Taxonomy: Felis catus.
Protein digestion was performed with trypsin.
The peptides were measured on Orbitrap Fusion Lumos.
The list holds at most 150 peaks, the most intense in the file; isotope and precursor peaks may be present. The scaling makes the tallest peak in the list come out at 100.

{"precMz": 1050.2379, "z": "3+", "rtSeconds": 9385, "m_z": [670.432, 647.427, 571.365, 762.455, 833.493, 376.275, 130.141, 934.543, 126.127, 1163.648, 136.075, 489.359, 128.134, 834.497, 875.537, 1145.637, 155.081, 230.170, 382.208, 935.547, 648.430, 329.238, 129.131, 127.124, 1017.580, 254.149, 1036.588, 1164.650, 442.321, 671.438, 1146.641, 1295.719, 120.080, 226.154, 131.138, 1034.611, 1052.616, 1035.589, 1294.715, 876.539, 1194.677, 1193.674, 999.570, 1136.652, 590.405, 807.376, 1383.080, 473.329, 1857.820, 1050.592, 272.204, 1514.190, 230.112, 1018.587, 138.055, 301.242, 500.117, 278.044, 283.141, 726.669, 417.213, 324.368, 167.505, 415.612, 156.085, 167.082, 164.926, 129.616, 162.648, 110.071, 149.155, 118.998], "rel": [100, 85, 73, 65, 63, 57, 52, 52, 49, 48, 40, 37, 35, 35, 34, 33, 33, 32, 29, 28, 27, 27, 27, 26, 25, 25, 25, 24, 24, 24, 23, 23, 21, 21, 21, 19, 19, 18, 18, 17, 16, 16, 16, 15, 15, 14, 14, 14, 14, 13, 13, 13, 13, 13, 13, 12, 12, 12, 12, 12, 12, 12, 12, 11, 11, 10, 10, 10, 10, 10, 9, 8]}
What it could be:
#1 (tmt)-VLEVYTTQPGVQFYTGNFLDGTLK(tmt)	99%
Mods: a TMT 6/10/11-plex tag on the N-terminus and a TMT 6/10/11-plex tag on K24
Bonds covered: 17 of 23
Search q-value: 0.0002
Source protein: Aldose 1-epimerase (GALM, A0ABI7YSR3)
Protein's organism: Felis catus
Observed mass: 3147.692 Da
Fragment matches:
y1 376.275
y2 489.359
y3 590.405
y4 647.427
y5 762.455
y6 875.537
y8 1136.652
y9 1193.674
y10 1294.715
b1 329.238
b2 442.321
b3 571.365
b4 670.432
b5 833.493
b6 934.543
b7 1035.589
b8 1163.648
b7-H2O 1017.580
b8-H2O 1145.637
a1 301.242
internal-PG 155.081
internal-TQ 230.112
internal-PGV 254.149
internal-QPG 283.141
internal-QPGV 382.208
F immonium 120.080
Y immonium 136.075
whole tag 230.170
tag reporter 126.127
tag reporter 127.124
tag reporter 128.134
tag reporter 129.131
tag reporter 130.141
tag reporter 131.138
y4 isotope 648.430
b4 isotope 671.438
b5 isotope 834.497
y6 isotope 876.539
b6 isotope 935.547
b7-H2O isotope 1018.587
b8-H2O isotope 1146.641
b8 isotope 1164.650
y9 isotope 1194.677
y10 isotope 1295.719